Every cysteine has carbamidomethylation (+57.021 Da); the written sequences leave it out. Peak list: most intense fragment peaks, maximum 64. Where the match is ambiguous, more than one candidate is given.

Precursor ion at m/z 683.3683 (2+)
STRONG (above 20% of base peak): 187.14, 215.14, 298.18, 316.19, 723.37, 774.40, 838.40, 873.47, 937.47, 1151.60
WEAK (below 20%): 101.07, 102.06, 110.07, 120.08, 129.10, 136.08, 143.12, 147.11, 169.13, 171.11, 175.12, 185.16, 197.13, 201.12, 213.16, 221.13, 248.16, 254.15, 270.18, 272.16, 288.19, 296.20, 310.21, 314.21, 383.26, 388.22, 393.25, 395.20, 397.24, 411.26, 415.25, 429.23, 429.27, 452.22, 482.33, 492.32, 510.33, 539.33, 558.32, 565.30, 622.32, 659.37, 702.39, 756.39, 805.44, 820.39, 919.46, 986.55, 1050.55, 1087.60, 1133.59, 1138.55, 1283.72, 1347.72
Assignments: 147.11: y1 | 248.16: y2 | 395.20: y3 | 452.22: y4 | 565.30: y5 | 622.32: y6 | 723.37: y7 | 838.40: y8 | 937.47: y9 | 1050.55: y10 | 1151.60: y11 | 215.14: b2 | 316.19: b3 | 429.27: b4 | 129.10: y1-H2O | 388.22: y4-CH4SO | 558.32: y6-CH4SO | 659.37: y7-CH4SO | 774.40: y8-CH4SO | 820.39: y8-H2O | 873.47: y9-CH4SO | 919.46: y9-H2O | 986.55: y10-CH4SO | 1087.60: y11-CH4SO | 1133.59: y11-H2O | 197.13: b2-H2O | 298.18: b3-H2O | 411.26: b4-H2O | 510.33: b5-H2O | 187.14: a2 | 288.19: a3 | 143.12: GI-CO internal | 171.11: GI internal | 185.16: IV-CO internal | 213.16: IV internal | 272.16: TGI internal | 296.20: TIV-H2O internal | 314.21: TIV internal | 429.23: TIVD internal
Top candidate: TLTIVDTGIGM[+15.9949]TK (confidence 50%); or TLTLVDTGIGM[+15.9949]TK (confidence 50%)
The sequence fits with Ile and with Leu.
Measured neutral mass: 1364.722 Da

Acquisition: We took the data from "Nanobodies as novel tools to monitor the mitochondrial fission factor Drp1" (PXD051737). This sample is of Homo sapiens origin. Sample details: strain: HEK293; material: cell lysate pull-down (bound fraction); extract: nanotrap immunoprecipitation. enzyme=trypsin. MS used: Q Exactive HF. These are deconvoluted peaks, so an ion of higher charge, the precursor included, can appear at its 1+ m/z.